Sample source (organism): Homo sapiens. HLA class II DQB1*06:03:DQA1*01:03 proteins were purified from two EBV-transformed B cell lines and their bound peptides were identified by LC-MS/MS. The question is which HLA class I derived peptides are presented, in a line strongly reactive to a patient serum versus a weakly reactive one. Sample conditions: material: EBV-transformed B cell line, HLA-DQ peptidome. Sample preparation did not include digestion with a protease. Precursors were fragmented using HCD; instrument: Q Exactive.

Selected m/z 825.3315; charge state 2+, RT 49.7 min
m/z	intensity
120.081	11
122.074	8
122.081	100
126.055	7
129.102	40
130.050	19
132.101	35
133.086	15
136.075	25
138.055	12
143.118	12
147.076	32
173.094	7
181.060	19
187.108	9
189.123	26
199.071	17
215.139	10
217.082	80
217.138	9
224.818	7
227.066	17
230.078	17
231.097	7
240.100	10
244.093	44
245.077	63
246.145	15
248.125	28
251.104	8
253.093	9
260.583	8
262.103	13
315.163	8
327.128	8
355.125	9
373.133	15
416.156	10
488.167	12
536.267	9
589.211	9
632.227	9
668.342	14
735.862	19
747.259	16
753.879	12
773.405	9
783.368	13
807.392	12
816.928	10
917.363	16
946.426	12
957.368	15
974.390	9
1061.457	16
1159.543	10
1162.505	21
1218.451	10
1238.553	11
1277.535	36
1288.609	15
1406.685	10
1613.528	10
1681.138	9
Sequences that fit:
  DEQDTDYDHVADGGL, almost certain, 99%
Chemical formula: C67H96N18O31; Intensity explained: 44%; Cleavages seen: 11 of 14; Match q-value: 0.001; Protein: Protein tyrosine phosphatase receptor type C-associated protein (PTPRCAP, Q14761); Protein positions: 109-123; Protein's organism: Homo sapiens; Observed mass: 1648.648 Da; Residues whose order the peaks leave open: D1-E2, H9-V10, A11-D12
Assigned peaks: 132.101 [y1], 136.075 [imm Y], 189.123 [y2], 217.082 [a2], 227.066 [b2-H2O], 230.078 [internal DGG], 244.093 [internal ADG], 245.077 [b2], 246.145 [y3], 355.125 [b3-H2O], 373.133 [b3], 416.156 [internal YDH], 488.167 [b4], 589.211 [b5], 668.342 [y7], 783.368 [y8], 946.426 [y9], 1061.457 [y10], 1162.505 [y11], 1218.451 [b10], 1277.535 [y12]